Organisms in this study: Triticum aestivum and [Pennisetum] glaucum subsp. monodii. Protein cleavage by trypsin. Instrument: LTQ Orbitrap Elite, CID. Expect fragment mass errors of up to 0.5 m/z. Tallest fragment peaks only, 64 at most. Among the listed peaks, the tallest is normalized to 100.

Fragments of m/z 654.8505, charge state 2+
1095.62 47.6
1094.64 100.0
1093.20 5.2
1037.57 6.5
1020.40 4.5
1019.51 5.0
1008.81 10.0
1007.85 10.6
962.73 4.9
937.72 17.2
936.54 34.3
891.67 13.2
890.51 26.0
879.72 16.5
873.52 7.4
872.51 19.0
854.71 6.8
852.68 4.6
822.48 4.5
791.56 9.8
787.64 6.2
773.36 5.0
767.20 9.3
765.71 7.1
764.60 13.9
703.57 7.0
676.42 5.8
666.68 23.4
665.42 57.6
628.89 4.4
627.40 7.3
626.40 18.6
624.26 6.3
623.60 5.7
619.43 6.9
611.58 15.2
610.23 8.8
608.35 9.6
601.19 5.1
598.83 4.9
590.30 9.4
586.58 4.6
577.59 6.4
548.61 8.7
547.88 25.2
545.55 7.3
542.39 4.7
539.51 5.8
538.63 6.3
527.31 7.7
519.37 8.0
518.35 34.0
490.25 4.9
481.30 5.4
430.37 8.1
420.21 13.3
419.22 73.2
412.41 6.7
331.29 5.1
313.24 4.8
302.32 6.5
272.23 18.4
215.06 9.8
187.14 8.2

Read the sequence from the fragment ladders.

The precursor, m/z 654.8505 with charge state 2+, has neutral mass 1307.686 Da.

Take water plus a proton (19.018) as the start and read the y series from the C-terminus:
y2 272.23: +253.21 = possibly P + R (order not shown)
y3 419.22: +146.99 = F
y4 518.35: +99.13 = V
y5 665.42: +147.07 = F
y6 764.60: +99.18 = V
y7 879.72: +115.12 = D
y8 936.54: +56.82 = G
y10 1094.64: +158.10 = possibly A + S, or G + T (order not shown)
Going from the last y ion to the whole peptide (MH+): 214.05 = possibly D + V, or L/I + T (order not shown)

b series, N-terminal residue first, counted from a proton (1.007):
b2 215.06: +214.05 = possibly D + V, or L/I + T (order not shown)
b3 302.32: +87.26 = S
b(n) 430.37: +128.05 = possibly K/Q, or A + G (order not shown)
b(n) 791.56: +361.19 = a gap, left open
b(n) 890.51: +98.95 = V
b(n) 1037.57: +147.06 = F
Spacing between the final b ion and MH+ minus water: 253.11 = possibly P + R (order not shown)

Given the precursor mass, the b ion at 302.32 and the y ion at 936.54 break bonds that are 70.84 apart: A

From these steps alone: (214.05 Da)SAGDVFVF(253.21 Da).

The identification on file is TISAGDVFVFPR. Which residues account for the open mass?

214.05 = TI (calculated 214.132)
253.21 = PR (calculated 253.154)
The whole peptide comes to 1307.687 Da, against 1307.686 measured.

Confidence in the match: almost certain
Explained peaks: 272.23 -> y2 +PR | 419.22 -> y3 +F | 518.35 -> y4 +V | 665.42 -> y5 +F | 764.60 -> y6 +V | 879.72 -> y7 +D | 936.54 -> y8 +G | 1094.64 -> y10 +SA | 547.88 -> y10 2+ | 215.06 -> b2 +TI | 302.32 -> b3 +S | 430.37 -> b5 +AG | 791.56 -> b8 +DVF | 890.51 -> b9 +V | 1037.57 -> b10 +F | 412.41 -> b5-H2O | 527.31 -> b6-H2O | 626.40 -> b7-H2O | 773.36 -> b8-H2O | 872.51 -> b9-H2O | 1019.51 -> b10-H2O | 187.14 -> a2 | 420.21 -> y3 isotope | 519.37 -> y4 isotope | 627.40 -> b7-H2O isotope | 765.71 -> y6 isotope | 873.52 -> b9-H2O isotope | 891.67 -> b9 isotope | 937.72 -> y8 isotope | 1095.62 -> y10 isotope